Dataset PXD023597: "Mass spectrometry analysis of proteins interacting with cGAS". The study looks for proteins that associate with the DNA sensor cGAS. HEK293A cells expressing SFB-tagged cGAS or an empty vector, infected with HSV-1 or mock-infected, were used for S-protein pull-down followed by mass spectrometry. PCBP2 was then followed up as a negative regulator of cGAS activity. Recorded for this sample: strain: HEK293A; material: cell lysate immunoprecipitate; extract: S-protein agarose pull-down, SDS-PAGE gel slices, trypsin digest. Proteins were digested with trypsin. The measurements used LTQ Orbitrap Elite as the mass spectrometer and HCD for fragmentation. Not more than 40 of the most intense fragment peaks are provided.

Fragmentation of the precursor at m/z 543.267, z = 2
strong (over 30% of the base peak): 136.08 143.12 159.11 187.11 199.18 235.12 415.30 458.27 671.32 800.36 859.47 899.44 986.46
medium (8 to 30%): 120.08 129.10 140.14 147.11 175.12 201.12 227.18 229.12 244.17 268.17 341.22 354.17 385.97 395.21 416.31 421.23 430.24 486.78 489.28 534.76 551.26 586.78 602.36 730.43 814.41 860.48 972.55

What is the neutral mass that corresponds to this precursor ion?
Evaluating 2 × (m/z − 1.00728) gives 1084.519 Da.

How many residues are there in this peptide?
Length: 9 residues.

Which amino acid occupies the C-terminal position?
Arginine, written R.

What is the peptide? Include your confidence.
{"VSVEFEGYR": "firm, 99%"}

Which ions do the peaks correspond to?
175.12: y1, 395.21: y3, 671.32: y5, 800.36: y6, 899.44: y7, 986.46: y8, 187.11: b2, 268.17: b3-H2O, 159.11: a2, 534.76: parent-NH3^2+, 201.12: int VE-CO, 229.12: int VE, 120.08: imm F, 136.08: imm Y

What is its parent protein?
tRNA (guanine(27)-N(2))-dimethyltransferase (TRMT1L, Q7Z2T5), residues 148 to 156.

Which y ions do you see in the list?
y1, y3, y5, y6, y7 and y8.